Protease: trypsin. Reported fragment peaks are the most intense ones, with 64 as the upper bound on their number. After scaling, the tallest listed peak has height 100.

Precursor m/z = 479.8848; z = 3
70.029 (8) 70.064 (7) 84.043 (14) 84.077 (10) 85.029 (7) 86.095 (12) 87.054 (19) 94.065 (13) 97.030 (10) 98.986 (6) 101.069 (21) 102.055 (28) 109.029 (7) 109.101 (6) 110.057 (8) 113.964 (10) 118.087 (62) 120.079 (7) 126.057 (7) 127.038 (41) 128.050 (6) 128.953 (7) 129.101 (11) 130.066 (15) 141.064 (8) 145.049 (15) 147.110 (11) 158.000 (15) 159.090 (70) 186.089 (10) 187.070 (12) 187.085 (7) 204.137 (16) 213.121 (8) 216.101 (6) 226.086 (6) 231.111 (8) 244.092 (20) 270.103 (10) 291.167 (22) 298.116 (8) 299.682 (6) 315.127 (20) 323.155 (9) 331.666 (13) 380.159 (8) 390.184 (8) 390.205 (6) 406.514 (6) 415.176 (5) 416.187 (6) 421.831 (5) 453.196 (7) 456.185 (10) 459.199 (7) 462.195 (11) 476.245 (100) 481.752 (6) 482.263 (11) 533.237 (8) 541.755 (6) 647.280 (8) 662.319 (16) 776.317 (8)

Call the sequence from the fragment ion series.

Precursor m/z = 479.8848, charge = 3+, neutral mass = 1436.633 Da.

The y series is read from the C-terminus and starts from water plus a proton (19.018):
y1 147.110: +128.092 = K
y2 204.137: +57.027 = G
y3 291.167: +87.030 = S
y5 476.245: +185.078 = a gap consistent with A + N, or G + Q
y6 662.319: +186.074 = W
From the last y ion to the intact peptide (MH+): 775.32 = a stretch of undetermined residues

Stepping through the b ions from the N-terminus, beginning from a proton (1.007):
b(n) 187.070: +186.063 = a gap consistent with W, or A + D, or E + G
b(n) 315.127: +128.057 = Q
b(n) 462.195: +147.068 = F
b(n) 533.237: +71.042 = A
b(n) 647.280: +114.043 = N
b(n) 776.317: +129.037 = E

What the steps support is (186.063 Da)QFANEW(185.078 Da)SGK; they leave the rest open.

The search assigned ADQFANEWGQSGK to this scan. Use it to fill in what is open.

Gap 186.063 -> AD (186.064)
Gap 185.078 -> GQ (185.080)
Whole peptide: calculated 1436.632 Da, measured 1436.633.

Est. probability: 0.99
Fragment matches: {"84.04": "immonium E-18", "87.05": "immonium N", "101.07": "immonium Q", "102.06": "immonium E", "120.08": "immonium F", "129.10": "y1-18", "147.11": "y1", "159.09": "immonium W", "187.07": "b2", "204.14": "y2", "291.17": "y3", "315.13": "b3", "323.16": "y6-17^2", "331.67": "y6^2", "459.20": "internal-WGQS", "462.20": "b4", "476.25": "y5", "533.24": "b5", "647.28": "b6", "662.32": "y6", "776.32": "b7"}